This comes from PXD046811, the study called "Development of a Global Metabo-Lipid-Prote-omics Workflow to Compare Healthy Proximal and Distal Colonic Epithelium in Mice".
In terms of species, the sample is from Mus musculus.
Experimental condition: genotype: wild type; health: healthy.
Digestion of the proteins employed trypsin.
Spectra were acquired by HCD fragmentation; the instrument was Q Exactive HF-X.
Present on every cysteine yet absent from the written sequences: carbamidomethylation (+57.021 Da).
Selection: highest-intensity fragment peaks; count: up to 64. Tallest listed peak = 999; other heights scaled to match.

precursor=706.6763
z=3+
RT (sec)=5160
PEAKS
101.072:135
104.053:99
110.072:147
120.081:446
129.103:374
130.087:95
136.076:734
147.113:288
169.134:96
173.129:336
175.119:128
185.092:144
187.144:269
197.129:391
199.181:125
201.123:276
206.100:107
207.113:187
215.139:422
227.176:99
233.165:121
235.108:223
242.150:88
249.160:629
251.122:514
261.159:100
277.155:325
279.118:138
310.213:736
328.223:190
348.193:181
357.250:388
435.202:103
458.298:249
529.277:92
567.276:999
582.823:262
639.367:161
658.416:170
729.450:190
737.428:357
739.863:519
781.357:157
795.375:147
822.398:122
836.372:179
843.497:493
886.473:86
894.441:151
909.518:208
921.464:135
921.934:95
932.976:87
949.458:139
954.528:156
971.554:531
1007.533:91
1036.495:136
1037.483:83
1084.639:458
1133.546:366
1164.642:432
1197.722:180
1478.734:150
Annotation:
147.113 y1 +K
781.357 y6
894.441 y7 +L
1007.533 y8 +L
1478.734 y13
739.863 y13++
277.155 b2 +LY
348.193 b3 +A
129.103 y1-H2O
130.087 y1-NH3
795.375 y14-H2O++
249.160 a2
104.053 imm. M
136.076 imm. Y
Top hit: LYAYEPSDTALLYDN[-17.0265]MKK (speculative)
Precursor neutral mass: 2117.007 Da